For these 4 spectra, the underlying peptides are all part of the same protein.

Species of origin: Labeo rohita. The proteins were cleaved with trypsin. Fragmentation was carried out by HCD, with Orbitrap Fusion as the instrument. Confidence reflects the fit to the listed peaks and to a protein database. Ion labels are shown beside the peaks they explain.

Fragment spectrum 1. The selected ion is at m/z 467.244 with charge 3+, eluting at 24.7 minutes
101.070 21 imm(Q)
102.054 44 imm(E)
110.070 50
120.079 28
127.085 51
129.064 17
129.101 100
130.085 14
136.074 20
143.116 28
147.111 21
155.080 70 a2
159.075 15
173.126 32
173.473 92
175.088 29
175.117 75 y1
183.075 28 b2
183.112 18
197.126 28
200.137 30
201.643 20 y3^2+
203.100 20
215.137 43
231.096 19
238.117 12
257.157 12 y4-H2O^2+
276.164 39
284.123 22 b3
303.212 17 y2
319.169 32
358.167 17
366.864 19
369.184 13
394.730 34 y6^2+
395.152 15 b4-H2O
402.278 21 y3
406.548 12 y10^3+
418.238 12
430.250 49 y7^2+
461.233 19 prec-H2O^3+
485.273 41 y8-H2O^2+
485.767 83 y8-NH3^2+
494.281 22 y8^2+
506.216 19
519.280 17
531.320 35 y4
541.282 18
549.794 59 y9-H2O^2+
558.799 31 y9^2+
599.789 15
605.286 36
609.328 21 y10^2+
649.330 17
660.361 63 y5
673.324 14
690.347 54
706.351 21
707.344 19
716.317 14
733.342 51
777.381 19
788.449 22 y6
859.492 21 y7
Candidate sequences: {"(pyro)-QATEQAKEEVKR": 0.99}

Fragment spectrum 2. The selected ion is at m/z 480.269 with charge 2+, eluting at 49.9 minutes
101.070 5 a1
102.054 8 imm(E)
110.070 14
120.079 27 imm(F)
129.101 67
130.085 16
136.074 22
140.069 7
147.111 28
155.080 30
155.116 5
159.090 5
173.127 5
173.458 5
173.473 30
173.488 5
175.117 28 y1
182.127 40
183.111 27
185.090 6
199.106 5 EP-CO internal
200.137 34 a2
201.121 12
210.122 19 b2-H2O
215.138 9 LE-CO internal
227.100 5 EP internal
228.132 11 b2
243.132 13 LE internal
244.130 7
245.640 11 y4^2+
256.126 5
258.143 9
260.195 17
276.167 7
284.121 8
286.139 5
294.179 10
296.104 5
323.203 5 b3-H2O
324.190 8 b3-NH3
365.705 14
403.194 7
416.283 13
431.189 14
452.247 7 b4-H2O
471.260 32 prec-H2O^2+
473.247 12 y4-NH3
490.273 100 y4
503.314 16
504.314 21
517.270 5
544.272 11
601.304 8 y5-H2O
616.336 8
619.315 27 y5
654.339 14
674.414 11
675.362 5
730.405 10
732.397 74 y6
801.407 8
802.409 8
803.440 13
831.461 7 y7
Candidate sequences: {"QVLEPAFR": 0.99}

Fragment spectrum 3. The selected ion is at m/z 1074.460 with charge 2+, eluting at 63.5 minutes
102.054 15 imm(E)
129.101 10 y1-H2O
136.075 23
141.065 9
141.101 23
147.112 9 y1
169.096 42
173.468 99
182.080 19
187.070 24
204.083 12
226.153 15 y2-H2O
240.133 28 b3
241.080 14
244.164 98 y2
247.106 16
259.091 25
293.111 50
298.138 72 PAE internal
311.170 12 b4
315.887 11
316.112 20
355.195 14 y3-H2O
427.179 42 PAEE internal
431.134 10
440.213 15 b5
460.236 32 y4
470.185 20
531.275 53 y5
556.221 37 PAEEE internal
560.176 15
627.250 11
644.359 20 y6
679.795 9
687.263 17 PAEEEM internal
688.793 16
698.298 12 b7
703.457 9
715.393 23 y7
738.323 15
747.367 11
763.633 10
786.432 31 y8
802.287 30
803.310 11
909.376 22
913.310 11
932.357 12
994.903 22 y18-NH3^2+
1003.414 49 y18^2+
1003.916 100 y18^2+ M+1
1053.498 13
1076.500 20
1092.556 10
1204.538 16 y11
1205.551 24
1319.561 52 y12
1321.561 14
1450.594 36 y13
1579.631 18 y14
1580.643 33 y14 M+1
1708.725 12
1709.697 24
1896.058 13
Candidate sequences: {"AAPAEEEMDEC(cam)EAALASEPK": 0.99}

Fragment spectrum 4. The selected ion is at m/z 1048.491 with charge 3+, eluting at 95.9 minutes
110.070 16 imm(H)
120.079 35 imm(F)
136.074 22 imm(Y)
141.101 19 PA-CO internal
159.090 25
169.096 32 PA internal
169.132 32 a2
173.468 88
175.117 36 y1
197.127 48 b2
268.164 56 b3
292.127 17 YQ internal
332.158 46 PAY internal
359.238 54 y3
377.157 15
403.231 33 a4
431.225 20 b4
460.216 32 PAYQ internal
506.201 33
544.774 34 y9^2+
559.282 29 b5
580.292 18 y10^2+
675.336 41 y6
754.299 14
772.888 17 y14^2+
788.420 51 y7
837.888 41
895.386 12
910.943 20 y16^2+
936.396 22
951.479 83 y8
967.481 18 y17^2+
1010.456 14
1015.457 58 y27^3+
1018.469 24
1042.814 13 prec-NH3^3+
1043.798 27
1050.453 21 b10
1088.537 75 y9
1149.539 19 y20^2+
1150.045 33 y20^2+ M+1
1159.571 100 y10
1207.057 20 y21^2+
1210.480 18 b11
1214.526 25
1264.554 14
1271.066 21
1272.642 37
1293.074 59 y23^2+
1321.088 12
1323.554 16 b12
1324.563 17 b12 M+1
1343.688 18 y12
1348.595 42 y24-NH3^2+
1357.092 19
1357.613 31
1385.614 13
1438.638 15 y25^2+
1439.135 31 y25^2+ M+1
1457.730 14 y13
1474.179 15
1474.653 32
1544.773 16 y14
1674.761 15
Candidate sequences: {"VPAYQGDDGFC(cam)LFESNAIAHYLSNDALR": 0.98}

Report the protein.
DNA-directed RNA polymerase II subunit RPB7 (ROHU_014470, A0A498NTK4).

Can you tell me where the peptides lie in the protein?
VPAYQGDDGFCLFESNAIAHYLSNDALR (211-238), QATEQAKEEVKR (279-290), QVLEPAFR (327-334), AAPAEEEMDECEAALASEPK (419-438).

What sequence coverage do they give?
11% coverage, from 68 of 600 residues.